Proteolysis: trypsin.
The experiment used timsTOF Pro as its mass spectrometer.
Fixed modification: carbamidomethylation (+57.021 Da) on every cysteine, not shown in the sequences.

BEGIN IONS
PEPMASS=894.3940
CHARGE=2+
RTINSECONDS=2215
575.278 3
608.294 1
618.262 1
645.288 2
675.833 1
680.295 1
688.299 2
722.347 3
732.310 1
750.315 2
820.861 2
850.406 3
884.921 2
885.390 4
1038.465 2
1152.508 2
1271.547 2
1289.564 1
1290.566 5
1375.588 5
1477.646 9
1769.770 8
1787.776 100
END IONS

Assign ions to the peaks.
575.278 y5 | 722.347 y6 +F | 850.406 y7 +Q | 1038.465 y9 +GM | 1152.508 y10 +N | 1289.564 y11 +H | 645.288 y11++ | 1477.646 y13 +TS | 820.861 y14++ +Y | 750.315 b6 | 1271.547 y11-H2O | 680.295 y12-NH3++ | 618.262 b5-H2O | 732.310 b6-H2O | 885.390 parent-H2O++ | 1787.776 parent

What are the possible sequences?
  FYTSHNGMQFSTPDR, 99%